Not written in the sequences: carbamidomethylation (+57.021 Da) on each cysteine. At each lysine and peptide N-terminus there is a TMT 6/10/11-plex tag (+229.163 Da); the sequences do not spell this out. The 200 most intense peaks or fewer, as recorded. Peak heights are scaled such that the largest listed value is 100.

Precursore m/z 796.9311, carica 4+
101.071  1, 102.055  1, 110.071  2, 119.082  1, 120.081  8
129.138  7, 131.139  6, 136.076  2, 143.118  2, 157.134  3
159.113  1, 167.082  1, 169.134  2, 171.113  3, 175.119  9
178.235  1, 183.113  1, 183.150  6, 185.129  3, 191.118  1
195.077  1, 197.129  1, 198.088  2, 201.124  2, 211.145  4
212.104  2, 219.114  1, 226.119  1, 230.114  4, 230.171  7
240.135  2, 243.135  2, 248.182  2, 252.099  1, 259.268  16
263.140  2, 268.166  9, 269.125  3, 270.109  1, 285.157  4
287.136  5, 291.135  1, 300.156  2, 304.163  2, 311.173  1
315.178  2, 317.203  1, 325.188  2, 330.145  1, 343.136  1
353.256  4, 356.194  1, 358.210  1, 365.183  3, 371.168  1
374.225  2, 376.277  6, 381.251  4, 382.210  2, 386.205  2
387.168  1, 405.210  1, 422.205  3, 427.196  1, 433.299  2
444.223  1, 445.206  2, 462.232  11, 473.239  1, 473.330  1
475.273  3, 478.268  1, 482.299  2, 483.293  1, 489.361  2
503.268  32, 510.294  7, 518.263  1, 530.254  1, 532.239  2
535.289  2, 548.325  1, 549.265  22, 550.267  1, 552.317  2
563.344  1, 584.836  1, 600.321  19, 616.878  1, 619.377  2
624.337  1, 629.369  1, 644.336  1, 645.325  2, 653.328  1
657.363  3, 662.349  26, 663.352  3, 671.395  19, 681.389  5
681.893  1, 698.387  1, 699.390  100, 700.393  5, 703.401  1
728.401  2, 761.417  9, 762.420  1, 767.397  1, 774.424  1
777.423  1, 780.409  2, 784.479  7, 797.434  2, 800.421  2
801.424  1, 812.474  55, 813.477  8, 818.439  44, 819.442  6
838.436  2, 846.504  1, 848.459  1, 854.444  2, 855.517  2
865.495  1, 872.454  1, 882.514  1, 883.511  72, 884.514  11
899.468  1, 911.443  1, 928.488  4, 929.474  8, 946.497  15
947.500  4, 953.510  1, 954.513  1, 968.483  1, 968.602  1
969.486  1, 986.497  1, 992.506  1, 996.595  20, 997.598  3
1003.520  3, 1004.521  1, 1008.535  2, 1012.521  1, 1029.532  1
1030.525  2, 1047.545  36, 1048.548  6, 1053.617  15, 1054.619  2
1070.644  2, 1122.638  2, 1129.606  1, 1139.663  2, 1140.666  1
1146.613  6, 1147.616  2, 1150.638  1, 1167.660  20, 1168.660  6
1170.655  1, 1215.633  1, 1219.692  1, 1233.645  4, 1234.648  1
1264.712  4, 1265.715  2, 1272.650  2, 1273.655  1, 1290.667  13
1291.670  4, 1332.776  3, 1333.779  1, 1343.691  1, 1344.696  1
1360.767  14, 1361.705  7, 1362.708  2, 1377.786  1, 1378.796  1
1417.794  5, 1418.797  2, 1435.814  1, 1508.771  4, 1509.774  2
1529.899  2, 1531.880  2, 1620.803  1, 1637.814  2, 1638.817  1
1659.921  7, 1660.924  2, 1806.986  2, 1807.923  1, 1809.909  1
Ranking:
#1 SGEPVIAIGNPLGLEFAGSVTQGVISGTER (high)
Chemical formula: C137[13C]4H231N36[15N]O46; Error: -0.8 ppm; Cleavages seen: 28 of 29; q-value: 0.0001; Observed mass: 3183.695 Da; Stretches of unproven order: G13-L14
Assigned peaks:
  699.390 b5
  883.511 b7
  812.474 b6
  818.439 y8
  1047.545 y10
  503.268 b3
  662.349 y6
  549.265 y5
  996.595 b8
  1167.660 b10
  671.395 a5
  600.321 b4
  946.497 y9
  1053.617 b9
  1360.767 b12-NH3
  1290.667 y13
  884.514 b7 iso1
  462.232 y4
  268.166 int(PLG)
  175.119 y1
  761.417 y7
  120.081 F immonium
  813.477 b6 iso1
  929.474 y9-NH3
  1659.921 b15-NH3
  510.294 int(PLGLE)
  1361.705 y14
  230.171 tag ion
  129.138 reporter
  784.479 a6
  183.150 int(PL-CO)
  1048.548 y10 iso1
  819.442 y8 iso1
  131.139 reporter
  1168.660 b10 iso1
  1146.613 y11
  287.136 y2-NH3
  700.393 b5 iso1
  1417.794 b13-NH3
  1508.771 y15
  230.114 int(TQ)
  1291.670 y13 iso1
  928.488 y9-H2O
  947.500 y9 iso1
  381.251 int(PVIA)
  1233.645 y12
  1264.712 b11
  285.157 int(IGN)
  211.145 int(PL)
  157.134 int(IA-CO)
  663.352 y6 iso1
  185.129 int(IA)
  475.273 a3
  997.598 b8 iso1
  171.113 int(IG)
  269.125 int(GNP)
  657.363 int(PLGLEF)
  1660.924 b15-NH3 iso1
  1030.525 y10-NH3
  1362.708 y14 iso1
  800.421 y8-H2O
  143.118 int(IG-CO)
  1529.899 b14-H2O
  201.124 int(VT)
  300.156 int(GLE)
  532.239 y5-NH3
  1272.650 y13-H2O
  1509.774 y15 iso1
  1418.797 b13-NH3 iso1
  1806.986 b16-NH3
  1139.663 a10
  1265.715 b11 iso1
  212.104 int(NP)
  1147.616 y11 iso1
  855.517 a7
  1637.814 y16
  169.134 int(PV-CO)
  445.206 y4-NH3
  645.325 y6-NH3
  382.210 int(IGNP)
  325.188 int(NPL)
  374.225 b2
  1054.619 b9 iso1
  243.135 int(LE)
  304.163 y2
  386.205 int(VTQG)
  317.203 b1
  1638.817 y16 iso1
  101.071 Q immonium
  197.129 int(PV)
  405.210 y3
  1150.638 b10-NH3
  1029.532 y10-H2O
  219.114 int(FA)
  801.424 y8-H2O iso1
  1234.648 y12 iso1
  762.420 y7 iso1
  102.055 E immonium
  183.113 int(VT-H2O)
  1377.786 b12
  1378.796 b12 iso1
  356.194 int(AIGN)
  865.495 b7-H2O
  191.118 int(FA-CO)
  1273.655 y13-H2O iso1
  644.336 y6-H2O
  550.267 y5 iso1
  444.223 y4-H2O
  1620.803 y16-NH3
  1140.666 a10 iso1
  1215.633 y12-H2O
  1807.923 y18
  968.602 a8
  1343.691 y14-H2O

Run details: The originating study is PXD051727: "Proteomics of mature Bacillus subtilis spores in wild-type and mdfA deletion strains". The sample was prepared from Bacillus subtilis PY79. Experimental condition: strain: PY79; material: mature spores; extract: high pH reversed-phase peptide fraction; fraction: 5. Protease used: trypsin. The mass spectrometer was Orbitrap Fusion.